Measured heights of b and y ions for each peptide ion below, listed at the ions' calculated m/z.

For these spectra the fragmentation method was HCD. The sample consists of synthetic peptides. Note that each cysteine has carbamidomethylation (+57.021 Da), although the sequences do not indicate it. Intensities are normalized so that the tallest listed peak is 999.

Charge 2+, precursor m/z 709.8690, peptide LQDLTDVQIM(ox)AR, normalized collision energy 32
175.119 [166] (y1)
242.150 [677] (b2)
246.156 [78] (y2)
357.177 [999] (b3)
393.191 [155] (y3)
470.261 [44] (b4)
506.276 [155] (y4)
634.334 [377] (y5)
733.403 [377] (y6)
785.404 [44] (b7)
848.429 [500] (y7)
949.477 [733] (y8)
1062.561 [278] (y9)
1177.588 [855] (y10)

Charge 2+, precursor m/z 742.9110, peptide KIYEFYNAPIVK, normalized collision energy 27
147.113 [256] (y1)
242.186 [256] (b2)
246.181 [310] (y2)
359.265 [27] (y3)
405.250 [121] (b3)
456.318 [594] (y4)
479.737 [40] (b7++)
515.256 [121] (b8++)
527.355 [175] (y5)
534.292 [108] (b4)
563.782 [94] (b9++)
620.324 [13] (b10++)
622.322 [40] (y10++)
641.398 [202] (y6)
678.864 [13] (y11++)
681.361 [121] (b5)
804.461 [364] (y7)
844.424 [81] (b6)
951.530 [459] (y8)
958.467 [67] (b7)
1029.504 [297] (b8)
1080.572 [310] (y9)
1126.557 [13] (b9)
1239.641 [216] (b10)
1243.636 [999] (y10)
1338.709 [108] (b11)
1356.720 [270] (y11)

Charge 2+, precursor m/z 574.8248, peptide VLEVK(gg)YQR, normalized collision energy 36
175.119 [140] (y1)
213.160 [330] (b2)
303.178 [90] (y2)
342.202 [140] (b3)
354.693 [20] (y4++)
404.227 [50] (y5++)
466.241 [290] (y3)
525.291 [10] (y7++)
708.379 [450] (y4)
807.447 [519] (y5)
936.490 [999] (y6)
1049.574 [190] (y7)